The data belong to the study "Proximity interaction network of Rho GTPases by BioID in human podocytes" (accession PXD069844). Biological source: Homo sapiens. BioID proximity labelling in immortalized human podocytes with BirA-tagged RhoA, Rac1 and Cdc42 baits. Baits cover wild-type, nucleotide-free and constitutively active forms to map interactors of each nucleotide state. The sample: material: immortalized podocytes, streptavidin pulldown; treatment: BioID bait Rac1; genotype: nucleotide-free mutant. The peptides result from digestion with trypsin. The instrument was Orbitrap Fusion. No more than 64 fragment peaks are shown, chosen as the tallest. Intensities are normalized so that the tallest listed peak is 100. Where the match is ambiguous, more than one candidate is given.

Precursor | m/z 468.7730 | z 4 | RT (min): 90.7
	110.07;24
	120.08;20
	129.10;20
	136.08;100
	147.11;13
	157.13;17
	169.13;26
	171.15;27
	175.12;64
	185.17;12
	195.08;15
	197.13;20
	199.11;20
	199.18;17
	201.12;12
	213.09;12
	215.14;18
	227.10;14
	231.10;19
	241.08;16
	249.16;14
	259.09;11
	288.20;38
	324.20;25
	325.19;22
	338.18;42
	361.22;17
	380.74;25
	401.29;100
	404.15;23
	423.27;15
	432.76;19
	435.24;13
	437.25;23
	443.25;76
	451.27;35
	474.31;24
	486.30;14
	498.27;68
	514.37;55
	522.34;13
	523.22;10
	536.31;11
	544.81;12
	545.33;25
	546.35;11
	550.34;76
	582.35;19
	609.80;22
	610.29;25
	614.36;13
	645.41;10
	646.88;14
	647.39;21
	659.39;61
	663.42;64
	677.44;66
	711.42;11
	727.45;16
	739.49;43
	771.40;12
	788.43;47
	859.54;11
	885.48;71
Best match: ISHLVLPVQPENALK(+58.01)R
Match probability: 75%
Precursor neutral mass: 1871.063 Da
Fragment matches: 550.34 -> b5, 443.25 -> y7^2, 885.48 -> y7, 498.27 -> y8-18^2, 175.12 -> y1, 663.42 -> b6, 659.39 -> y5, 788.43 -> y6, 338.18 -> b3, 451.27 -> b4, 169.13 -> internal-PV-28, 380.74 -> b7^2, 110.07 -> immonium H, 474.31 -> y3, 437.25 -> internal-SHLV, 325.19 -> internal-PVQ, 197.13 -> internal-PV, 199.11 -> internal-PE-28, 361.22 -> y2, 423.27 -> a4, 227.10 -> internal-PE, 522.34 -> a5, 771.40 -> y6-17, 201.12 -> b2, 859.54 -> b8, 711.42 -> y12^2, 645.41 -> b6-18